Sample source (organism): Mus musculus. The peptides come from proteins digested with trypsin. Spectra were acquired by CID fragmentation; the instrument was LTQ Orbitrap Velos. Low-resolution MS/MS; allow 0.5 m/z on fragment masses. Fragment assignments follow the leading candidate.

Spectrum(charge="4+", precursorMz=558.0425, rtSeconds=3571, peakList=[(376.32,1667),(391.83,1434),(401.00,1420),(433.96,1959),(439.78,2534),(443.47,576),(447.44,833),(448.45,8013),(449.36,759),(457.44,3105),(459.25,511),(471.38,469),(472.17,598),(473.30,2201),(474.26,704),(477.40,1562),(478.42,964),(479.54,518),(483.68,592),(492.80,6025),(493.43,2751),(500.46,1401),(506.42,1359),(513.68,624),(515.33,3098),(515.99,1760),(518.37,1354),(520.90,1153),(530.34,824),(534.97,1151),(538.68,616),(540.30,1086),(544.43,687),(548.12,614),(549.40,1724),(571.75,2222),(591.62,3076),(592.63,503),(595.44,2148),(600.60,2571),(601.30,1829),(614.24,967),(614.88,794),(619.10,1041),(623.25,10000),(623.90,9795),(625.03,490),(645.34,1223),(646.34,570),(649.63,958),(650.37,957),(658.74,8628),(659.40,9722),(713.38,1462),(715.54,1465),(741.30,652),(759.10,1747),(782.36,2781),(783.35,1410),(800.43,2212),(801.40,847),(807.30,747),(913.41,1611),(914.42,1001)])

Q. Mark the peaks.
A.
376.32  y1 +K(+229.16)
645.34  y4 +PGD
515.33  y6++ +C(+125.05)R
623.25  y8++ +ES
658.74  y9++ +A
715.54  y10++ +I
759.10  y11++ +S
713.38  b4
800.43  b5 +S
913.41  b6 +I
457.44  b6++
492.80  b7++ +A
473.30  y2-H2O
530.34  y3-H2O
782.36  b5-H2O
646.34  y4 iso1
783.35  b5-H2O iso1
914.42  b6 iso1

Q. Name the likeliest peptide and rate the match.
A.
* (+229.16)-AC(+125.05)ALSIAESC(+125.05)RPGDK(+229.16): 0.99

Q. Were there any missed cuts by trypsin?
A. No, none.

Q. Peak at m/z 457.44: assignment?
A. m/z 457.44 is due to b6++, that is, the first 6 residues (ACALSI), charge 2+.

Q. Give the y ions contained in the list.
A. y1, y4, y6, y8, y9, y10 and y11.

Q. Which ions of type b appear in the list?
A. b4, b5, b6 and b7.